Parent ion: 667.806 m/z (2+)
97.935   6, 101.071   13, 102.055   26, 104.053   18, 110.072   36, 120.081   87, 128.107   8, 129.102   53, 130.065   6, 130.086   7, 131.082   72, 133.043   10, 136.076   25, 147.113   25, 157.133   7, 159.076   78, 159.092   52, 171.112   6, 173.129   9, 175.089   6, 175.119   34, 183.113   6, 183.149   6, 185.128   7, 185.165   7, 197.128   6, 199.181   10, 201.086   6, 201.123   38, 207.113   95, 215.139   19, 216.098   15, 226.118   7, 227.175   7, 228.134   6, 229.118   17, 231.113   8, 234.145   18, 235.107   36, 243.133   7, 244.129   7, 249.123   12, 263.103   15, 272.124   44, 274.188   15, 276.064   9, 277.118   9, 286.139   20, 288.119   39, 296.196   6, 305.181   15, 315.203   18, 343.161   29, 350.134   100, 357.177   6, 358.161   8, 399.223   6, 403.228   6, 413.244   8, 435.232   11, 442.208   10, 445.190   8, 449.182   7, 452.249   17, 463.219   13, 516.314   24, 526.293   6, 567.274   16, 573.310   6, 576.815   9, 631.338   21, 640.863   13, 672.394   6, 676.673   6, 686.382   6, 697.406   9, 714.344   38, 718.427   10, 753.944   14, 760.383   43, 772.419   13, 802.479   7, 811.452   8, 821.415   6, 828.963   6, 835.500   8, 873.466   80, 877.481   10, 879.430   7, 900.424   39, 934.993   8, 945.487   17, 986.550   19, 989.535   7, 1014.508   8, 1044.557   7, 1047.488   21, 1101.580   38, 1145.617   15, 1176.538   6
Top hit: SAEFWFDFASK
Confidence in the match: secure, 99%
PTMs: none | Chemical formula: C65H83N13O18 | Intensity explained: 32% | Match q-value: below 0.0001 | Protein: DUF924-domain-containing protein (NEMVEDRAFT_v1g214160, A7SLK6) | Protein positions: 205-215 | Species: Nematostella vectensis | Observed mass: 1333.597 Da | Order not shown by the fragments: S1-A2
Marked peaks:
| m/z | ion |
|---|---|
| 147.113 | y1 |
| 234.145 | y2 |
| 305.181 | y3 |
| 452.249 | y4 |
| 567.274 | y5 |
| 714.344 | y6 |
| 900.424 | y7 |
| 1047.488 | y8 |
| 1176.538 | y9 |
| 159.076 | b2 |
| 288.119 | b3 |
| 129.102 | y1-H2O |
| 130.086 | y1-NH3 |
| 131.082 | a2 |
| 449.182 | WFD internal |
| 102.055 | Imm-E |
| 120.081 | Imm-F |
| 159.092 | Imm-W |

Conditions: Sample source (organism): Nematostella vectensis. Digestion: trypsin. The fragmentation method was HCD, and the measurements were made on Q Exactive.